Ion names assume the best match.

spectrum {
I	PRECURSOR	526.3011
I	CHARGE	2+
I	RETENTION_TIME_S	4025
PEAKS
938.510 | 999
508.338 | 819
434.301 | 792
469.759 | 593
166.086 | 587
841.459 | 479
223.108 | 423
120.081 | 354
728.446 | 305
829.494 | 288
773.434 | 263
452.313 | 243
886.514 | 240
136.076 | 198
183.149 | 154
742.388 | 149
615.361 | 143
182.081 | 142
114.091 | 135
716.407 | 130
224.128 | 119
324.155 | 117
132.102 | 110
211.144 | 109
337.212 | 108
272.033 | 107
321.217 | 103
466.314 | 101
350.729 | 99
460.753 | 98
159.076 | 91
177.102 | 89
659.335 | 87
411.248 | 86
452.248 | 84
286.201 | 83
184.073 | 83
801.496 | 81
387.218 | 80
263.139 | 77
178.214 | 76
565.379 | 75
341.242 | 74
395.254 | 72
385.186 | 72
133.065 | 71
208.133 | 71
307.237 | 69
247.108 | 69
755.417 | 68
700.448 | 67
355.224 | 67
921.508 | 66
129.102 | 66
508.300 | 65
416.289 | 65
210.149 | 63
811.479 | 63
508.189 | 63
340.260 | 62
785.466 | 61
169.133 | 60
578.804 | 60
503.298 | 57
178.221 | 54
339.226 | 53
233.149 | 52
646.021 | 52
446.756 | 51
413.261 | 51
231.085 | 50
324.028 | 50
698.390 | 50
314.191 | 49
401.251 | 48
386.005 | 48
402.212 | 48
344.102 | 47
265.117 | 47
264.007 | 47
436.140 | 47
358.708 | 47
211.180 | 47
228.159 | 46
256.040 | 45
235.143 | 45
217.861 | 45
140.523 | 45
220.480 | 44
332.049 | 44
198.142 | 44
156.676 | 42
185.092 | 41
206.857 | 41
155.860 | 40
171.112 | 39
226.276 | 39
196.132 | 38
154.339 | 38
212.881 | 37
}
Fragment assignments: 166.086 (y1 +F), 223.108 (y2 +G), 324.155 (y3 +T), 742.388 (y6 +RVY), 841.459 (y7 +V), 938.510 (y8 +P), 469.759 (y8^2), 211.144 (b2 +LP), 466.314 (b4 +VR), 565.379 (b5 +V), 728.446 (b6 +Y), 829.494 (b7 +T), 886.514 (b8 +G), 460.753 (y8-H2O^2), 811.479 (b7-H2O), 183.149 (a2), 700.448 (a6), 801.496 (a7), 159.076 (TG internal), 235.143 (VY-CO internal), 247.108 (YT-H2O internal), 263.139 (VY internal), 265.117 (YT internal), 615.361 (PVRVY internal), 716.407 (PVRVYT internal), 120.081 (imm. F), 136.076 (imm. Y)
Proposed sequence: LPVRVYTGF (0.99)
Mods: none | Chemical formula: C51H78N12O12 | Calculated mass: 1050.5862 Da | Bond coverage: 8 of 8 | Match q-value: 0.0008

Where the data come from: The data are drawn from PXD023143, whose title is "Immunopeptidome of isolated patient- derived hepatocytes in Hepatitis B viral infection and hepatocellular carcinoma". The sample was taken from Homo sapiens. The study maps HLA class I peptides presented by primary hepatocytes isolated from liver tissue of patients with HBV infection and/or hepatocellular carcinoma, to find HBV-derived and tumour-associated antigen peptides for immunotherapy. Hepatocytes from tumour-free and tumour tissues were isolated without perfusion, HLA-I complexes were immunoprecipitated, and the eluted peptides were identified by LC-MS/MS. Conditions of this sample: extract: HLA-I bound peptides (immunoprecipitation). Enzyme: none (no digestion step). The measurements used Orbitrap Fusion Lumos as the mass spectrometer and HCD for fragmentation.